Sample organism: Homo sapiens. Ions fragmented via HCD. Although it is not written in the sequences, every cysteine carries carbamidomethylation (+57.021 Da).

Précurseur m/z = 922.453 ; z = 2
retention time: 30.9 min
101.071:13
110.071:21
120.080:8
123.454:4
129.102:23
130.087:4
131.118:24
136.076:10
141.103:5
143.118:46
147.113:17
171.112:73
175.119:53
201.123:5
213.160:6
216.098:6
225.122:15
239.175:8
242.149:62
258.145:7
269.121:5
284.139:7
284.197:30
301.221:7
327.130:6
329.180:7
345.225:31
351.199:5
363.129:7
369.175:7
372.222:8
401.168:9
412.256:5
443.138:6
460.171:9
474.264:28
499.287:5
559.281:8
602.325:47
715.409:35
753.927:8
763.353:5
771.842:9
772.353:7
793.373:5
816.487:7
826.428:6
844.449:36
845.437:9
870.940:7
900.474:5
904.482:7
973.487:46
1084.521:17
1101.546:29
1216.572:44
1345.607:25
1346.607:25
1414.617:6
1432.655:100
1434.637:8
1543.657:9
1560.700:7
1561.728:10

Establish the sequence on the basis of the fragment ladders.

The precursor has m/z 922.453 and charge 2+, which gives a neutral mass of 1842.891 Da.

In the y series, reading runs from the C-terminus and begins at water plus a proton (19.018):
y1 175.119: +156.101 = R
y3 345.225: +170.106 = maybe A + V, or G + L/I; order not shown
y4 474.264: +129.039 = E
y5 602.325: +128.061 = Q
y6 715.409: +113.084 = L/I
y7 844.449: +129.040 = E
y8 973.487: +129.038 = E
y9 1101.546: +128.059 = Q
y10 1216.572: +115.026 = D
y11 1345.607: +129.035 = E
y12 1432.655: +87.048 = S
y13 1560.700: +128.045 = Q
End of the y ladder to MH+: 283.20 = an unread stretch

Take a proton (1.007) as the start and read the b series from the N-terminus:
b2 171.112: +170.105 = maybe A + V, or G + L/I; order not shown
b3 284.197: +113.085 = L/I
b4 412.256: +128.059 = Q
b5 499.287: +87.031 = S

These steps get as far as [gap 170.105]LQSEDQEELQE[gap 170.106]R, leaving the gaps open. I and L are not distinguished.

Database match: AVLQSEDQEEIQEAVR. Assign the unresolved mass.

- AV: calculated 170.106, observed 170.105
- AV: calculated 170.106, observed 170.106
Calculated mass 1842.896 Da; observed 1842.891 Da.

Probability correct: 0.99
Peak assignments: 101.071 (Q immonium), 143.118 (a2), 171.112 (b2), 175.119 (y1), 213.160 (VL internal), 216.098 (QS internal), 242.149 (LQ internal), 284.197 (b3), 329.180 (LQS internal), 345.225 (y3), 412.256 (b4), 474.264 (y4), 499.287 (b5), 602.325 (y5), 715.409 (y6), 771.842 (y13-H2O²⁺), 772.353 (y13-NH3²⁺), 826.428 (y7-H2O), 844.449 (y7), 973.487 (y8), 1084.521 (y9-NH3), 1101.546 (y9), 1216.572 (y10), 1345.607 (y11), 1346.607 (y11 13C), 1414.617 (y12-H2O), 1432.655 (y12), 1543.657 (y13-NH3), 1560.700 (y13)